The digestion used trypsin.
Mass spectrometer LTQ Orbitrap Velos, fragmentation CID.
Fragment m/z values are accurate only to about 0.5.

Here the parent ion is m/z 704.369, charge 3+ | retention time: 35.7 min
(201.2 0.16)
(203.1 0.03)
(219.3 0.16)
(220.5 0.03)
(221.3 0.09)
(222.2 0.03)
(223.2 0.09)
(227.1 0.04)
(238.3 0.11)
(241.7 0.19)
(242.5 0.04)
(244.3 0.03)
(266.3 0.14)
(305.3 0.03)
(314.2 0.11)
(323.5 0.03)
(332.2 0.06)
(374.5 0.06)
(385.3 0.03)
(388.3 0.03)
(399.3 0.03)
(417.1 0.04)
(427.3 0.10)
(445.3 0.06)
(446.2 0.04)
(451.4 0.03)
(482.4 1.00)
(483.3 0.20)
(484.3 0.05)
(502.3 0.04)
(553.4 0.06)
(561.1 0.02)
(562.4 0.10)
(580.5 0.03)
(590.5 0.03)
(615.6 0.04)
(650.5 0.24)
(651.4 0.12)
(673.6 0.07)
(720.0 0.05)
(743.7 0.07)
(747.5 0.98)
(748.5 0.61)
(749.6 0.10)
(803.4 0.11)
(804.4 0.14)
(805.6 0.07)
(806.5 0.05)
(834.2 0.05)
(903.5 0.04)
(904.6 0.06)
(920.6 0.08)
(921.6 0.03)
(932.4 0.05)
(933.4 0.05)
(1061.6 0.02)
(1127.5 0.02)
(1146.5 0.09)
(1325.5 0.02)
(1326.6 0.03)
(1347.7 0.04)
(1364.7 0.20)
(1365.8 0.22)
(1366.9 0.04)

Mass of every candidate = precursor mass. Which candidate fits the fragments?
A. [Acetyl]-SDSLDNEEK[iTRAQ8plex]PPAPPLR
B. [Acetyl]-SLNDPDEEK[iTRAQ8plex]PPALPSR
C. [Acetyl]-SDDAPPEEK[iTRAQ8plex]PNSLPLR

[Acetyl]-SDSLDNEEK[iTRAQ8plex]PPAPPLR, option A. b and y ions with a match: 14 for A, 0 for B and 2 for C.

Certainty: 99%
Ions assigned: 385.3 = y3+, 482.4 = y4+, 241.7 = y4++, 553.4 = y5+, 650.5 = y6+, 747.5 = y7+, 374.5 = y7++, 590.5 = y8++, 834.2 = y12++, 332.2 = b3+, 445.3 = b4+, 223.2 = b4++, 803.4 = b7+, 932.4 = b8+, 1364.7 = b9+, 227.1 = b2-H2O+, 314.2 = b3-H2O+, 427.3 = b4-H2O+, 1347.7 = b9-NH3+, 903.5 = b14-H2O++, 483.3 = y4+ isotope, 651.4 = y6+ isotope, 748.5 = y7+ isotope